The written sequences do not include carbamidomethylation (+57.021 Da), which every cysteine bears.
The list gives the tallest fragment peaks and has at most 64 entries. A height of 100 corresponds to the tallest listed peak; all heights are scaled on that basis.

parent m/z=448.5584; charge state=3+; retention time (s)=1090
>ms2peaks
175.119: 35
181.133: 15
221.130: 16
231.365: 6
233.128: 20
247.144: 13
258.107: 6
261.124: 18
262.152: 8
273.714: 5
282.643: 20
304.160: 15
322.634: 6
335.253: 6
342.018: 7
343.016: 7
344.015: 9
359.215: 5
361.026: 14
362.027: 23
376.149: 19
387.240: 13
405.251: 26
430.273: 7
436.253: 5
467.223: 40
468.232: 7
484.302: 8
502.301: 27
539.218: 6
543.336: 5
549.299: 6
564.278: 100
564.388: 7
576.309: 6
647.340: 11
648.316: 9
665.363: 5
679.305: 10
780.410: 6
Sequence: KLYPYDPYER, 0.99
Mods: none
Theoretical neutral mass: 1342.6558 Da
Mass error: -1.8 ppm
Share of listed intensity explained: 63%
Observed mass: 1342.653 Da
Ion assignments:
* 175.12 = y1
* 233.13 = YP-CO internal
* 261.12 = YP internal
* 282.64 = y4(2+)
* 304.16 = y2
* 376.15 = PYD internal
* 387.24 = b3-H2O
* 405.25 = b3
* 467.22 = y3
* 484.30 = b4-H2O
* 502.30 = b4
* 539.22 = YPYD internal
* 564.28 = y4
* 665.36 = b5
* 679.31 = y5

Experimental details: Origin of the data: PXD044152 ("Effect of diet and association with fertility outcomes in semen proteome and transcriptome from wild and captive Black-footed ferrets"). The biological source of the sample is Mustela nigripes. Semen pellets lysed in RIPA buffer with protease/phosphatase inhibitors; S-Trap tryptic digestion; C18 nanoLC (60 min) on Orbitrap Exploris 480, data-dependent top-30 HCD acquisition; label-free quantification with MSFragger/IonQuant. Peptides were produced with trypsin as the protease.